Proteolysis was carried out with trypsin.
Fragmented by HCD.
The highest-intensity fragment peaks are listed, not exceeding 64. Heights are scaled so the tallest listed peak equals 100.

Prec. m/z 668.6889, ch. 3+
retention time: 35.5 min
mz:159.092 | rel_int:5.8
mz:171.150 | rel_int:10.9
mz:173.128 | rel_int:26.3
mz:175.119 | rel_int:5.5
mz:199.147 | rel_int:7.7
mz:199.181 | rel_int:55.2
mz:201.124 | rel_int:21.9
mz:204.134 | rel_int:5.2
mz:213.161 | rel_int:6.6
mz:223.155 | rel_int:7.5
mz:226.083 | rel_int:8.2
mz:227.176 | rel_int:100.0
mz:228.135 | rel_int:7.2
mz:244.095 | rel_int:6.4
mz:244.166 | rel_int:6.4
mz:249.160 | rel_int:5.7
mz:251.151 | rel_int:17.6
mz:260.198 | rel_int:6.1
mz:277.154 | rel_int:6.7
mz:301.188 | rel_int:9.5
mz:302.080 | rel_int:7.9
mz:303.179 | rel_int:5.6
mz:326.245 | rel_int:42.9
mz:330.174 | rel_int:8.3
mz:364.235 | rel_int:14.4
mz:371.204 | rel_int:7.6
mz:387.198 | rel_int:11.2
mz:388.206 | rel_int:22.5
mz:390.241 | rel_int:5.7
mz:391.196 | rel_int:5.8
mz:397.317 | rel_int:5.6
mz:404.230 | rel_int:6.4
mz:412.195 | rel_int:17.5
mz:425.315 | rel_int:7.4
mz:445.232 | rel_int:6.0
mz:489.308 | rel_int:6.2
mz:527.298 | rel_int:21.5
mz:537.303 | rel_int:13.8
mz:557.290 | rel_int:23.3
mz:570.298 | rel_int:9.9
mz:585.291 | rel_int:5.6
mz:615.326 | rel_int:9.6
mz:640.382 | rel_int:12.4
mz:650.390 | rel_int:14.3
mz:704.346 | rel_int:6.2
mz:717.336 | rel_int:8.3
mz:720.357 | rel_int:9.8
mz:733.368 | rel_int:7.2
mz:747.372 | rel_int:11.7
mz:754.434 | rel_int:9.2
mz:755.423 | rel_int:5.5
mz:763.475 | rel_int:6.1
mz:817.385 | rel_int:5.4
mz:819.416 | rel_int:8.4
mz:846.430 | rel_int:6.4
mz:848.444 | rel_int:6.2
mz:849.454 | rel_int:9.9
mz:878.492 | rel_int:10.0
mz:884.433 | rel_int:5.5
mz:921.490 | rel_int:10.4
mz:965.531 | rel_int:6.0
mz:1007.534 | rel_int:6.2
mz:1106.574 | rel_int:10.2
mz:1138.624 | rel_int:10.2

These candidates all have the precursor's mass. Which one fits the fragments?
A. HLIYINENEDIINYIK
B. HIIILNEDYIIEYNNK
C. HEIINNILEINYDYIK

A, HLIYINENEDIINYIK.

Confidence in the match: 0.99
What each peak is: 260.198: y2 | 537.303: y4 | 650.390: y5 | 763.475: y6 | 878.492: y7 | 1007.534: y8 | 251.151: b2 | 364.235: b3 | 527.298: b4 | 640.382: b5 | 754.434: b6 | 223.155: a2